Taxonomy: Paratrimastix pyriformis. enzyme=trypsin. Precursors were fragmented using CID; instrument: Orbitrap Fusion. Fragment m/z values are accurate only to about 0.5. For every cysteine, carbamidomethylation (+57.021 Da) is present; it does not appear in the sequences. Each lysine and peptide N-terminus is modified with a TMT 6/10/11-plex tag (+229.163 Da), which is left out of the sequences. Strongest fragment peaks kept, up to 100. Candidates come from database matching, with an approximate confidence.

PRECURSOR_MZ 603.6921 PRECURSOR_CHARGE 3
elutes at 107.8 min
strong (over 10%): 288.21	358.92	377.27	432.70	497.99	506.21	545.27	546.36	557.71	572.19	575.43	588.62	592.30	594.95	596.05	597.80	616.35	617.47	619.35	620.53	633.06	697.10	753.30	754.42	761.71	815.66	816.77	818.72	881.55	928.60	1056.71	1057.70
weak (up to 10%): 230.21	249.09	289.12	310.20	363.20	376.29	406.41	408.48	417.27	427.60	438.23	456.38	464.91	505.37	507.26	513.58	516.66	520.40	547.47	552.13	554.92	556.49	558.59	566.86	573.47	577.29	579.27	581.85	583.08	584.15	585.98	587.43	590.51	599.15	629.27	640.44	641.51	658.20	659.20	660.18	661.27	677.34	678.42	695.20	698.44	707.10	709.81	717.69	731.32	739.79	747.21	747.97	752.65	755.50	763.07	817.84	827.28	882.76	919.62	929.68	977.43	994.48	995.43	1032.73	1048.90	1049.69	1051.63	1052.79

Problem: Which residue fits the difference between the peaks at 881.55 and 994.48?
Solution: Delta = 112.93; match: leucine or isoleucine (L/I) (residue mass 113.08).

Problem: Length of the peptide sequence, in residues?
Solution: Residues: 13.

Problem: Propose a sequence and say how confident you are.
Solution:
1. YLIPVLQHAQEIR [confident]

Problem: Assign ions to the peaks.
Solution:
m/z 288.21: y2
m/z 417.27: y3
m/z 545.27: y4
m/z 616.35: y5
m/z 753.30: y6
m/z 377.27: y6²⁺
m/z 881.55: y7
m/z 994.48: y8
m/z 497.99: y8²⁺
m/z 506.21: b2
m/z 619.35: b3
m/z 358.92: b4²⁺
m/z 815.66: b5
m/z 928.60: b6
m/z 1056.71: b7
m/z 633.06: b9²⁺
m/z 697.10: b10²⁺
m/z 761.71: b11²⁺
m/z 698.44: b4-H2O
m/z 507.26: b2 iso1
m/z 617.47: y5 iso1
m/z 620.53: b3 iso1
m/z 754.42: y6 iso1
m/z 816.77: b5 iso1
m/z 995.43: y8 iso1